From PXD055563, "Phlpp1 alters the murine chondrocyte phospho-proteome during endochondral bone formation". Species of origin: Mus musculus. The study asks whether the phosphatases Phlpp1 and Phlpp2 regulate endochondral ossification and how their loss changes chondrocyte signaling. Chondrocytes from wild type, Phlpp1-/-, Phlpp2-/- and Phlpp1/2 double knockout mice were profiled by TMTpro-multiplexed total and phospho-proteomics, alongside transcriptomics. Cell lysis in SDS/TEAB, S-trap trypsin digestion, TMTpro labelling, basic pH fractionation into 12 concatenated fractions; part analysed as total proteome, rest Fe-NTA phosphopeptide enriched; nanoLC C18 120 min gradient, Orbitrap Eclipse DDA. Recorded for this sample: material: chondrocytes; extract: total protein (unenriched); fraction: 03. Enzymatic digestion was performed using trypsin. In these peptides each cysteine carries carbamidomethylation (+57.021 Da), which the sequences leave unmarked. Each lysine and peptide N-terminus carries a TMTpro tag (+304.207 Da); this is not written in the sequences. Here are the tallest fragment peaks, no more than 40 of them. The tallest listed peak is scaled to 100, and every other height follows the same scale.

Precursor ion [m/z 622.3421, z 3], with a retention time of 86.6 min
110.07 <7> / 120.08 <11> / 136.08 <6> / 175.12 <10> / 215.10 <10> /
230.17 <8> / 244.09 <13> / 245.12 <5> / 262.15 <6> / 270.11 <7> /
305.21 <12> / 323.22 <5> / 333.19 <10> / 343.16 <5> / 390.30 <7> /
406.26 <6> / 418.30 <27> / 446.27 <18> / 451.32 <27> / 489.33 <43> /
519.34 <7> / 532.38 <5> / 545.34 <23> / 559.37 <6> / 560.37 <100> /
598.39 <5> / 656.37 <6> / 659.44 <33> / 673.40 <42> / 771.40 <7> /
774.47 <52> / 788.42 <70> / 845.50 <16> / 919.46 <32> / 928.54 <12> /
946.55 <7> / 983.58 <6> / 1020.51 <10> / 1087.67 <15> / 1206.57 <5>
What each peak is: y1 175.12, y2 262.15, y3 333.19, y4 446.27, y5 545.34, y6 673.40, y7 788.42, y8 919.46, y9 1020.51, y11 1206.57, b1 418.30, b2 489.33, b3 560.37, b4 659.44, b5 774.47, b6 845.50, b7 946.55, y2-17 245.12, y6-17 656.37, y7-17 771.40, b7-18 928.54, a1 390.30, a3 532.38, internal VD 215.10, internal N[Deamidated]Q 244.09, internal N[Deamidated]QV 343.16, whole tag 305.21
Leading candidate: LAAVDATMN[Deamidated]QVLASR
Match confidence: 0.99
Chemical formula: C73[13C]7H138N20[15N]2O26S
Calculated mass: 1864.0049 Da
Precursor mass error: -0.2 ppm
Share of listed intensity explained: 84%
Bond coverage: 14 of 14
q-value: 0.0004
Species: Mus musculus
Neutral mass: 1864.004 Da